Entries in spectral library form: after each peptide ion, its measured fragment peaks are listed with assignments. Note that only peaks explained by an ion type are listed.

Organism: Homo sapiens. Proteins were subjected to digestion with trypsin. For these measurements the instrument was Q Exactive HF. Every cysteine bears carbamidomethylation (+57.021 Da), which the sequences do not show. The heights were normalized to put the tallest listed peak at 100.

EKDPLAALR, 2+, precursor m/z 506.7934
175.119 22 y1
213.086 5 internal DP
240.135 27 b2-H2O
320.712 4 y6++
355.161 6 b3-H2O
373.173 6 b3
430.276 19 y4
543.363 5 y5
640.414 100 y6
755.439 19 y7
Chance of being right: 99%